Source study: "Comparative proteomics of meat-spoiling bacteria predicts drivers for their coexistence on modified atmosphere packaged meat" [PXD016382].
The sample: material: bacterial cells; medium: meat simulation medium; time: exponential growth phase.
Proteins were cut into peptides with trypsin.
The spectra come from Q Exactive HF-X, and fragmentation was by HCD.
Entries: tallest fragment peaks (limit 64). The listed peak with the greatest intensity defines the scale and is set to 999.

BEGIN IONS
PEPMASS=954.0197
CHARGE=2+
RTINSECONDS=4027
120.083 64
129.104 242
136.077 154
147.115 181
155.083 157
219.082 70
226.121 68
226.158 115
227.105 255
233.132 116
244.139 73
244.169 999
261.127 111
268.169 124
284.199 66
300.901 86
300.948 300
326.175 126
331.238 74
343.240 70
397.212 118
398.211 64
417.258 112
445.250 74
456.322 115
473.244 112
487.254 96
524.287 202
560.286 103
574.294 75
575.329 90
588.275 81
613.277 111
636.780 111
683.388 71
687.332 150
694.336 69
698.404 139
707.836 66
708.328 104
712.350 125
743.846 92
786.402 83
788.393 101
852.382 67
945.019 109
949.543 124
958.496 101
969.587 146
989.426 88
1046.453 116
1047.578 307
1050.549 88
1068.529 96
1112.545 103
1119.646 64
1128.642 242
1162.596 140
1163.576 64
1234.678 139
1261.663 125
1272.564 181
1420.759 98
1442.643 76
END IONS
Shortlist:
- KDATASVDAVFASIEAALK (confidence 90%)
Modifications: none; Molecular formula: C84H139N21O29; Theoretical neutral mass: 1906.0048 Da; Error: +10.5 ppm; Intensity explained: 22%; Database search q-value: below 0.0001; Source protein: DNA-binding protein HU (KII88_07705, A0AB35G0M5); Position in protein: 20-38; Organism: Leuconostoc gelidum; Residues whose order the peaks leave open: K1-A5, A9-V10, F11-A16, A17-L18
Annotation: b2-NH3 = 227.105 | y1-H2O = 129.104 | y1 = 147.115 | y12 = 1234.678 | y9 = 949.543 | parent-H2O^2 = 945.019 | b10 = 958.496 | b8 = 788.393 | y14 = 1420.759 | b5 = 487.254 | b6 = 574.294 | y3 = 331.238 | b2-H2O = 226.121 | immonium F = 120.083 | b4-H2O = 398.211 | y11 = 1119.646